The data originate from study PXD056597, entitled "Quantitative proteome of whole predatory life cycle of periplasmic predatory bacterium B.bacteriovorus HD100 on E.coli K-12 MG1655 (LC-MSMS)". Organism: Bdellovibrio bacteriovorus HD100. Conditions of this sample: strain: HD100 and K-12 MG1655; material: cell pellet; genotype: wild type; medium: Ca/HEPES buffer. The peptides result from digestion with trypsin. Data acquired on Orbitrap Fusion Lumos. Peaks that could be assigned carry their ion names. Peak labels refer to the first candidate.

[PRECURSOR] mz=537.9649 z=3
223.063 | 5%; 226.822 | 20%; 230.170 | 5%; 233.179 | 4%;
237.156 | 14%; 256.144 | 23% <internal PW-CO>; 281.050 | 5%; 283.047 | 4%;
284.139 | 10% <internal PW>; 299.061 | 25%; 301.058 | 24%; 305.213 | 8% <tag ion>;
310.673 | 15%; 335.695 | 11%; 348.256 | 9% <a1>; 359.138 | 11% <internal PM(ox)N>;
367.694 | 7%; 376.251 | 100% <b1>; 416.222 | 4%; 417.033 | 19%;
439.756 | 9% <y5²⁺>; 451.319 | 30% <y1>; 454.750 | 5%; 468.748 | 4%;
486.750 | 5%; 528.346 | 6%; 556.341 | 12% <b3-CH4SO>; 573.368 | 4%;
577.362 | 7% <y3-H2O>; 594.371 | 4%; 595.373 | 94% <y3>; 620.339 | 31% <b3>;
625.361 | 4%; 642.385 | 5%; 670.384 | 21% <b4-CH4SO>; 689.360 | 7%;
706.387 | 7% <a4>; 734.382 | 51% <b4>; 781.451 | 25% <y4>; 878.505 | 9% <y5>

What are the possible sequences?
  (tmtpro)-APM(ox)NPWGSK(tmtpro) (0.99)

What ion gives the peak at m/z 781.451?
The ion observed at m/z 781.451 is y4. It represents the last 4 residues (WGSK), charge 1+.

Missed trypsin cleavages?
No missed cleavages.